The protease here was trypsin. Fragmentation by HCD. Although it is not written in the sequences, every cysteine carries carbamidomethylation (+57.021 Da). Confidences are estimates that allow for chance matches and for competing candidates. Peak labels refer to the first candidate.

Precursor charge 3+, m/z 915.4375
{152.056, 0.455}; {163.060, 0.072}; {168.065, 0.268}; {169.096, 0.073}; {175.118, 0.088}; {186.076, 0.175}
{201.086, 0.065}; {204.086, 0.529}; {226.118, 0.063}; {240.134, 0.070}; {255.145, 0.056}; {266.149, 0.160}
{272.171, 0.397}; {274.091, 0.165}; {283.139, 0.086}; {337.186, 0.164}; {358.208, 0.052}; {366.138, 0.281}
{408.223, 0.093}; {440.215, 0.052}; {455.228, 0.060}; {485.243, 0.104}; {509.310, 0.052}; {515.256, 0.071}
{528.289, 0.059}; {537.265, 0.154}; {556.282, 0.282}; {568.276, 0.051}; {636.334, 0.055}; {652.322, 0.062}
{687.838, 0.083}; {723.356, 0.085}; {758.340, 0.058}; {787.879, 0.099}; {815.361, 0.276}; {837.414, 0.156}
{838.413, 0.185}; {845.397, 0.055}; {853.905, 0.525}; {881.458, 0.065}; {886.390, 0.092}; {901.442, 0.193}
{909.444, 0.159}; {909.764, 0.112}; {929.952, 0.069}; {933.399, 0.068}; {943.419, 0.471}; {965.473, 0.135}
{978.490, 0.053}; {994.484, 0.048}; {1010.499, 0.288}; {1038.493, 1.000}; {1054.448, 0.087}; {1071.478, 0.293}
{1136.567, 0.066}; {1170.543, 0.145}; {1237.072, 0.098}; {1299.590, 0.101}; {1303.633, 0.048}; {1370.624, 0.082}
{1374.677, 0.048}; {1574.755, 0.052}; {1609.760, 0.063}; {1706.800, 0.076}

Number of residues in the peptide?
It has 27 residues.

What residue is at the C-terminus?
That is arginine (R).

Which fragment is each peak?
- AP internal, 169.10
- y1, 175.12
- EA internal, 201.09
- APG internal, 226.12
- PAA internal, 240.13
- y2-NH3, 255.15
- PPA internal, 266.15
- y2, 272.17
- PGQ internal, 283.14
- PPAA internal, 337.19
- PPAAA internal, 408.22
- PAAAE internal, 440.22
- b9²⁺, 455.23
- b4, 485.24
- y4, 515.26
- a5, 528.29
- PPAAAE internal, 537.27
- b5, 556.28
- b11²⁺, 568.28
- b13²⁺, 652.32
- b14²⁺, 687.84
- b15²⁺, 723.36
- y6, 758.34
- b16²⁺, 787.88
- y7, 815.36
- b17²⁺, 837.41
- b8, 838.41
- y17-NH3²⁺, 845.40
- y17²⁺, 853.91
- a9, 881.46
- y8, 886.39
- b18²⁺, 901.44
- b9, 909.44
- prec-NH3³⁺, 909.76
- b19²⁺, 929.95
- y9, 943.42
- b20²⁺, 965.47
- a10, 1010.50
- b10, 1038.49
- y10-NH3, 1054.45
- y10, 1071.48
- y11, 1170.54
- b25²⁺, 1237.07
- y12, 1299.59
- b13, 1303.63
- y13, 1370.62
- b14, 1374.68
- b16, 1574.76
- y16, 1609.76
- y17, 1706.80

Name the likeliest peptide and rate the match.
{"RAQEAPGQAEPPAAAEVQGAGNENEPR": "99%"}

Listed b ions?
b4, b5, b8, b9, b10, b11, b13, b14, b15, b16, b17, b18, b19, b20 and b25.

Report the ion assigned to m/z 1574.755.
At m/z 1574.755: b16, corresponding to the first 16 residues (RAQEAPGQAEPPAAAE), charge 1+.

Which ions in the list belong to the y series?
y1, y2, y4, y6, y7, y8, y9, y10, y11, y12, y13, y16 and y17.